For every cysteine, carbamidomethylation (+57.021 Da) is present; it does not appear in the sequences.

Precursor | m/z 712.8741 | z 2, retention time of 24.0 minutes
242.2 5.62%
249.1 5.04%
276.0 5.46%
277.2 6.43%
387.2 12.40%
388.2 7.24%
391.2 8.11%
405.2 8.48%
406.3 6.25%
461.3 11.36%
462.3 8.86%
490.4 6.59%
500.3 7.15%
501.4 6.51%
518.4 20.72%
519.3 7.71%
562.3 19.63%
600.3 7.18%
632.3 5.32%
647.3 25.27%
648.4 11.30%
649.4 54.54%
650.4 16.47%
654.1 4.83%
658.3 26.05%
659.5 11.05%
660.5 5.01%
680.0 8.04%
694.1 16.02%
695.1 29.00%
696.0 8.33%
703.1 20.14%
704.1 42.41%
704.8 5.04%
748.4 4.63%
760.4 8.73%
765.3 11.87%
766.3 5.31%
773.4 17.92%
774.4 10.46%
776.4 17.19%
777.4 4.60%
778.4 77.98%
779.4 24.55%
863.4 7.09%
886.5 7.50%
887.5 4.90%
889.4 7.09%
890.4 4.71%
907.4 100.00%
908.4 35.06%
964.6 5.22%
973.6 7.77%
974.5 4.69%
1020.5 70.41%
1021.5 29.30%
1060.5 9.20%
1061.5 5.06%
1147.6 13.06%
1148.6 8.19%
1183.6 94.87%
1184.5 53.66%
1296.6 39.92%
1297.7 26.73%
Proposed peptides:
  KLYLEESTTNAR | very strong, 99%
Mods: none | Chemical formula: C61H101N17O22 | Explained intensity: 74% | Protein: Galactofuranosyltransferase GlfT2 (glfT2, O53585) | Protein positions: 25-36 | Protein's organism: Mycobacterium tuberculosis | Neutral mass: 1423.734 Da | Residues whose order the peaks leave open: T9-R12
Assignments:
461.3	y4
562.3	y5
649.4	y6
778.4	y7
907.4	y8
1020.5	y9
1183.6	y10
1296.6	y11
242.2	b2
405.2	b3
518.4	b4
647.3	b5
776.4	b6
863.4	b7
964.6	b8
632.3	y6-NH3
760.4	y7-H2O
889.4	y8-H2O
387.2	b3-H2O
500.3	b4-H2O
490.4	a4
748.4	a6
704.1	p-H2O 2+
519.3	b4 isotope
648.4	b5 isotope
650.4	y6 isotope
777.4	b6 isotope
779.4	y7 isotope
908.4	y8 isotope
1021.5	y9 isotope
1184.5	y10 isotope
1297.7	y11 isotope

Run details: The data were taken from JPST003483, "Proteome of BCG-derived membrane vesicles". Taxon: Mycobacterium tuberculosis variant bovis BCG. The peptides come from proteins digested with trypsin. These spectra were measured on LTQ Orbitrap Velos Pro. Fragment masses are of low resolution, good to about 0.5 m/z.